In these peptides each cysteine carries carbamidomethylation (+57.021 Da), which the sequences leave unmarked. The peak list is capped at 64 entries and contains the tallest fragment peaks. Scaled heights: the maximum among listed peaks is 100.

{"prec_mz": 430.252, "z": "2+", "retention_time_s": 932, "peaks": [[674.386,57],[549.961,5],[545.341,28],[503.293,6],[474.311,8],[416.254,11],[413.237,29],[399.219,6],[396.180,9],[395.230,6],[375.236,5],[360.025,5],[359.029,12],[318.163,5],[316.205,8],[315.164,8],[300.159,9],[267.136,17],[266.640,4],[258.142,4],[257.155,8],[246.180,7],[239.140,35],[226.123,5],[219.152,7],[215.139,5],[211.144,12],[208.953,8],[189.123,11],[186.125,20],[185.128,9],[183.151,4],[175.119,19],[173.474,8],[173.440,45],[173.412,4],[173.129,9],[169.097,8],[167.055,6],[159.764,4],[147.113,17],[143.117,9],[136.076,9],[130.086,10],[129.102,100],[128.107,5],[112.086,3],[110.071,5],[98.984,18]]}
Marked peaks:
m/z 175.119: y1 +R
m/z 375.236: y3 +TV
m/z 474.311: y4 +V
m/z 545.341: y5 +A
m/z 674.386: y6 +E
m/z 186.125: b2 +GK
m/z 315.164: b3 +E
m/z 169.097: b2-NH3
m/z 112.086: imm(R-NH3)
Match: GKEAVTVR
Reliability: 0.95
Also possible: nothing close
Chemical formula: C36H66N12O12; Calculated mass: 858.4923 Da; Cleavages seen: 5 of 7; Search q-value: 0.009; Protein: Riboflavin biosynthesis protein RibBA (ribA, D5RAX5); Species: Fusobacterium nucleatum; Observed mass: 858.489 Da; Order not fixed by the main ion series: G1-K2, T6-V7

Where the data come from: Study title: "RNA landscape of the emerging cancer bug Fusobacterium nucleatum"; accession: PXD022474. The sample material stems from Fusobacterium nucleatum subsp. nucleatum ATCC 23726. Experimental condition: strain: ATCC 23726. Protease for the digest: trypsin. Acquisition: HCD on Orbitrap Fusion.